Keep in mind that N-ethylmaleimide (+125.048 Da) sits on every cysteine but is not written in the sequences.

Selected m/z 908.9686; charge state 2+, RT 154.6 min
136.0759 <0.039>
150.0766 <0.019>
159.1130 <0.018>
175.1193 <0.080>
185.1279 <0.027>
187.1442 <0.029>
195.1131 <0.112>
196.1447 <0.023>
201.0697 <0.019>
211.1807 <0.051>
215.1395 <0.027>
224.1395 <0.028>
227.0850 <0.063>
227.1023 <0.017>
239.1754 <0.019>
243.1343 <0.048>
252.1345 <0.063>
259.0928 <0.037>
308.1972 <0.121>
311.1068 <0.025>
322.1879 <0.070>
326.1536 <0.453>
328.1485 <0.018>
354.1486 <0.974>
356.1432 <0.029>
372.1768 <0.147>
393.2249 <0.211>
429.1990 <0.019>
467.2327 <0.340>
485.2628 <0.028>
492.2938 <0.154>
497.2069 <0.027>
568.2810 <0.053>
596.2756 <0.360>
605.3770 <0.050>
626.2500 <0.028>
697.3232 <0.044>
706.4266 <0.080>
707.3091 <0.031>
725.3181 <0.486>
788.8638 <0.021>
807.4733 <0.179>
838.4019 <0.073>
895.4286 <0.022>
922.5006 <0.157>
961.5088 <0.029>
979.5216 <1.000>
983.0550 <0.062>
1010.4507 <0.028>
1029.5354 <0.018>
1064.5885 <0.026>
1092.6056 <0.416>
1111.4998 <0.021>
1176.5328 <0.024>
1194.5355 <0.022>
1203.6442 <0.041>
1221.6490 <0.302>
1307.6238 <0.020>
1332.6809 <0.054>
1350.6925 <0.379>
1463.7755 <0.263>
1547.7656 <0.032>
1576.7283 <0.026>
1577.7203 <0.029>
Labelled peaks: y(1) +R (175.12), y(2) +F (322.19), y(3) +A (393.22), y(4) +V (492.29), y(5) +I (605.38), y(6) +T (706.43), y(7) +T (807.47), y(8) +D (922.50), y(9) +G (979.52), y(10) +L (1092.61), y(11) +E (1221.65), y(12) +E (1350.69), y(13) +I (1463.78), b(2) +(+26.02)-VC (354.15), b(3) +I (467.23), b(4) +E (596.28), b(5) +E (725.32), b(6) +L (838.40), b(7) +G (895.43), b(8) +D (1010.45), b(9) +T (1111.50), y(9)-H2O (961.51), y(11)-H2O (1203.64), y(12)-H2O (1332.68), b(5)-H2O (707.31), b(10)-H2O (1194.54), b(11)-H2O (1307.62), a(2) (326.15), a(4) (568.28), a(5) (697.32), int TI-CO (187.14), int TI (215.14), int IE (243.13), int EE (259.09), int IEE (372.18), int EELG (429.20), int IEEL (485.26)
Peptide call: (+26.02)-VCIEELGDTTIVAFR
Confidence in the match: 0.90
Mods: an acetaldehyde adduct on the N-terminus
Calculated mass: 1815.9077 Da
Error: +8.2 ppm
Cleavages seen: 13 of 14
From protein: T-complex protein 1 subunit theta (CCT8, Q7K3J0)
Location: 350-364
Species: Drosophila melanogaster
Neutral mass: 1815.923 Da
Order not shown by the fragments: V1-C2

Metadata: Sample source (organism): Drosophila melanogaster. Sample details: strain: S2R+; material: cells; silac mix: Hakai knockdown (heavy) vs lacZ control knockdown (light), forward. The enzyme used for digestion was trypsin. Fragment spectra were generated by HCD and measured on Q Exactive Plus.